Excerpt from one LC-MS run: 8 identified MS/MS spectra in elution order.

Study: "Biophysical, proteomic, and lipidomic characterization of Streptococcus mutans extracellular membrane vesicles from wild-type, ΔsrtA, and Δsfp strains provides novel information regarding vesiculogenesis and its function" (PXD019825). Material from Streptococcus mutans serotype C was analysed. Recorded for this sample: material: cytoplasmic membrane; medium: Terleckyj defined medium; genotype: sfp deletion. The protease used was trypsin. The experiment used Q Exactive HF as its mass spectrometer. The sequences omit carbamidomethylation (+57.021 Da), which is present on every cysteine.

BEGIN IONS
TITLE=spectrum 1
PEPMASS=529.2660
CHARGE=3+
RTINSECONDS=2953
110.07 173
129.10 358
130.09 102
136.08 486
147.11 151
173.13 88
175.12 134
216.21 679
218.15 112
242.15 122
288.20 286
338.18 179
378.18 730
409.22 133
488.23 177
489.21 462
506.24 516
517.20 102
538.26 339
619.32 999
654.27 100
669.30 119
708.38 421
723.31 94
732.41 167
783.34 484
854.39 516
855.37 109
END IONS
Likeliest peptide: TVHAEMNALIQCAK
Est. probability: 0.99
Calculated monoisotopic mass: 1584.7752 Da; Protein's organism: Streptococcus mutans; Measured neutral mass: 1584.776 Da
Peak annotations:
147.11: y_1
218.15: y_2
378.18: y_3
506.24: y_4
619.32: y_5
732.41: y_6
338.18: b_3
409.22: b_4
538.26: b_5
669.30: b_6
783.34: b_7
854.39: b_8
129.10: y_1-H2O
130.09: y_1-NH3
488.23: y_4-H2O
489.21: y_4-NH3
173.13: a_2
242.15: IQ internal
110.07: immonium H

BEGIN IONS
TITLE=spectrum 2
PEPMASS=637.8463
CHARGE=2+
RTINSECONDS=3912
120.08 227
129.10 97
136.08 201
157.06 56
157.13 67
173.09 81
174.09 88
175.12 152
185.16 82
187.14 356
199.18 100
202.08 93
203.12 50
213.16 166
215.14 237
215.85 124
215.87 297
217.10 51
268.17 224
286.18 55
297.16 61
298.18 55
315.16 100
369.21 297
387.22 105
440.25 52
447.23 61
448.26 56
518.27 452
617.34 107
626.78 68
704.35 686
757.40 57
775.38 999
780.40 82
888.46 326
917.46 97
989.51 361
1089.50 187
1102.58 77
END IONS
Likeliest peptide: ATLTLAWGTANR
Est. probability: 0.99
Calculated monoisotopic mass: 1273.6779 Da; Protein's organism: Streptococcus mutans; Measured neutral mass: 1273.678 Da
Peak annotations:
175.12: y_1
518.27: y_5
704.35: y_6
775.38: y_7
888.46: y_8
989.51: y_9
173.09: b_2
286.18: b_3
387.22: b_4
268.17: b_3-H2O
369.21: b_4-H2O
187.14: TL-CO internal
215.14: TL internal

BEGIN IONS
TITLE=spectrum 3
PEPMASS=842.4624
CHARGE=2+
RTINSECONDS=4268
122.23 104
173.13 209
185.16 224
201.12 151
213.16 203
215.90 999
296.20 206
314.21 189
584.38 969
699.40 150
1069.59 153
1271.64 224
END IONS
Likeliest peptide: LVTVSDEQIDPQVLK
Est. probability: 0.90
Calculated monoisotopic mass: 1682.9091 Da; Protein's organism: Streptococcus mutans; Measured neutral mass: 1682.910 Da
Peak annotations:
584.38: y_5
699.40: y_6
1069.59: y_9
1271.64: y_11
213.16: b_2
314.21: b_3
296.20: b_3-H2O
185.16: a_2
173.13: VT-CO internal
201.12: VT internal

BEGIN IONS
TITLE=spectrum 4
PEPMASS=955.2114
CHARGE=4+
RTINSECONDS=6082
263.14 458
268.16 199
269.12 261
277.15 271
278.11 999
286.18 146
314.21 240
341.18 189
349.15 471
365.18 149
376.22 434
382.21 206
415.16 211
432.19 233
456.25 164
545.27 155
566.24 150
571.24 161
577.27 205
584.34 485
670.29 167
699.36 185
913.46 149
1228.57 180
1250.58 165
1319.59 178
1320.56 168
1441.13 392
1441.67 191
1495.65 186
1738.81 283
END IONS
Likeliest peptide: YNATLVYISTDYVFDGEKPVGQEWEVDDKPDPK
Est. probability: 0.90
Calculated monoisotopic mass: 3816.8047 Da; Measured neutral mass: 3816.816 Da
Peak annotations:
456.25: y_4
584.34: y_5
699.36: y_6
913.46: y_8
1228.57: y_10
1738.81: y_15
278.11: b_2
349.15: b_3
341.18: y_3-H2O
432.19: b_4-H2O
545.27: b_5-H2O
263.14: VY internal
268.16: ATL-H2O internal
277.15: YI internal
286.18: ATL internal
314.21: TLV internal
376.22: LVY internal
382.21: PVGQ internal

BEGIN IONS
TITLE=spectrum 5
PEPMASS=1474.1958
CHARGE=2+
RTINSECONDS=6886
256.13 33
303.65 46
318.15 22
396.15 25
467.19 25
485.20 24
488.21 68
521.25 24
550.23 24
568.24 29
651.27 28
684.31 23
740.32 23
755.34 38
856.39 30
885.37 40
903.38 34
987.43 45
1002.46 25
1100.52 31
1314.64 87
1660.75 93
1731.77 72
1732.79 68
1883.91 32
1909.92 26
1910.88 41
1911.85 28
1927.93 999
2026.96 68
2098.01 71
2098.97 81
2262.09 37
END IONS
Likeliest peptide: TATYSYYAVPVAGSSDTLLMTAYMTNR
Est. probability: 0.90
Calculated monoisotopic mass: 2946.3779 Da; Protein's organism: Streptococcus mutans; Measured neutral mass: 2946.377 Da
Peak annotations:
521.25: y_4
684.31: y_5
755.34: y_6
856.39: y_7
987.43: y_8
1100.52: y_9
1314.64: y_11
1660.75: y_15
1731.77: y_16
1927.93: y_18
2026.96: y_19
2098.01: y_20
1909.92: y_18-H2O
1910.88: y_18-NH3
256.13: b_3-H2O
903.38: b_8-H2O
1002.46: b_9-H2O
396.15: YMT internal
467.19: MTAY internal
485.20: SYYA internal

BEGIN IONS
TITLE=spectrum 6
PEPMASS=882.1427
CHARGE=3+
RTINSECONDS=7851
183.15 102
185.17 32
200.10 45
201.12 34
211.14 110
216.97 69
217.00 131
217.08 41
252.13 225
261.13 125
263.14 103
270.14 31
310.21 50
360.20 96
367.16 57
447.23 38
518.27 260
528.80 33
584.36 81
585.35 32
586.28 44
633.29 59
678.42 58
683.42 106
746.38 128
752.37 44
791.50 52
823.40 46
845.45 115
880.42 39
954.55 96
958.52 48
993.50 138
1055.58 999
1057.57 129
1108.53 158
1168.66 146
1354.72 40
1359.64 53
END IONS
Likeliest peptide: LM(+15.99)VYTGAAGIDPATVLPLVIDAGTNR
Est. probability: 0.99
Calculated monoisotopic mass: 2643.3942 Da; Protein's organism: Streptococcus mutans; Measured neutral mass: 2643.406 Da
Peak annotations:
447.23: y_4
518.27: y_5
633.29: y_6
746.38: y_7
845.45: y_8
958.52: y_9
1055.58: y_10
1168.66: y_11
261.13: b_2
360.20: b_3
752.37: b_7
823.40: b_8
880.42: b_9
993.50: b_10
1108.53: b_11
1359.64: b_14-H2O
183.15: LP-CO internal
200.10: GAA internal
201.12: TV internal
211.14: LP internal
252.13: PAT-H2O internal
263.14: VY internal
270.14: PAT internal
310.21: VLP internal

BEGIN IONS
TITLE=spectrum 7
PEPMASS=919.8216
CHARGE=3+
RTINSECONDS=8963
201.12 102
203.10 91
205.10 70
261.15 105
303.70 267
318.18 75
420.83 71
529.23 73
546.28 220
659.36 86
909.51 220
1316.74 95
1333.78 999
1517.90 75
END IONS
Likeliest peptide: GFISNTYGGEVDALPTLLHLLGIDNK
Est. probability: 0.90
Calculated monoisotopic mass: 2756.4385 Da; Protein's organism: Streptococcus mutans; Measured neutral mass: 2756.443 Da
Peak annotations:
261.15: y_2
546.28: y_5
659.36: y_6
909.51: y_8
1333.78: y_12
1517.90: y_14
205.10: b_2
318.18: b_3
1316.74: y_12-NH3
201.12: IS internal

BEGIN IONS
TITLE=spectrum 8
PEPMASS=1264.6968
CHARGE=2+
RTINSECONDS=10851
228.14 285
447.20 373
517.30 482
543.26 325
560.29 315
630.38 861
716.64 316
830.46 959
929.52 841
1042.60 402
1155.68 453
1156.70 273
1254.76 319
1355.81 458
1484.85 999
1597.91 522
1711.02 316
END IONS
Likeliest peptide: FGQNIEELLETVLLVAEIQELK
Est. probability: 0.99
Calculated monoisotopic mass: 2527.3785 Da; Protein's organism: Streptococcus mutans; Measured neutral mass: 2527.379 Da
Peak annotations:
517.30: y_4
630.38: y_5
830.46: y_7
929.52: y_8
1042.60: y_9
1155.68: y_10
1254.76: y_11
1355.81: y_12
1484.85: y_13
1597.91: y_14
1711.02: y_15
447.20: b_4
560.29: b_5
543.26: b_5-NH3